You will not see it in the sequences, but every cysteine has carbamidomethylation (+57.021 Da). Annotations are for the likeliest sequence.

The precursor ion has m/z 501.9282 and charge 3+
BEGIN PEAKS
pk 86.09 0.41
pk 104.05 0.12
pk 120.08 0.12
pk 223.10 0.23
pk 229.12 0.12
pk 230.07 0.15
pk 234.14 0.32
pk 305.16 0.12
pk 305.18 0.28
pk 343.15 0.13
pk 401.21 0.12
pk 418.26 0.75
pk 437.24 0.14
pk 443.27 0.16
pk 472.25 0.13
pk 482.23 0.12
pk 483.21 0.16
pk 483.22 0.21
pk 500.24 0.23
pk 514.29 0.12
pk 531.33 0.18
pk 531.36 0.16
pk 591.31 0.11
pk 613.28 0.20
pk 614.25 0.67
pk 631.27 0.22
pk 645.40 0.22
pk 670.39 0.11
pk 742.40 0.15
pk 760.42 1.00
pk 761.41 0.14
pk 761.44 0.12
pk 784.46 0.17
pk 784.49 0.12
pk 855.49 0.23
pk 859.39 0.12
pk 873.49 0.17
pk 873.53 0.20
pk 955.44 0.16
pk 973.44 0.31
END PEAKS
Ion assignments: y3 305.18; y4 418.26; y5 531.36; y6 645.40; y7 760.42; y8 873.49; y8++ 437.24; b6 500.24; b9 859.39; b10 973.44; y7-H2O 742.40; y8-H2O 855.49; b6-H2O 482.23; b6-NH3 483.22; b7-H2O 613.28; b7-NH3 614.25; b10-H2O 955.44; a6 472.25; LD internal 229.12; immonium M 104.05
Call: IGNTGGMLDNILASK (confidence 0.99)
Theoretical neutral mass: 1502.7763 Da; Mass error: -9.0 ppm; Matched intensity: 62%; Bonds covered: 7 of 14; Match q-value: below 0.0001; Protein match: ATP-citrate synthase (ACLY, P53396); Residues: 636-650; Neutral mass: 1502.763 Da; Residues whose order the peaks leave open: I1-G6, A13-K15

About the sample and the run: The sample comes from Homo sapiens. Tryptic digest of iPS cell lysate analysed by one-shot nano LC-MS/MS on meter-scale monolithic silica capillary columns with a TripleTOF 5600. The sample: strain: 201B7 (induced pluripotent stem cell line); material: cells. Peptides were generated by digestion with trypsin. Analysis was carried out on TripleTOF 5600.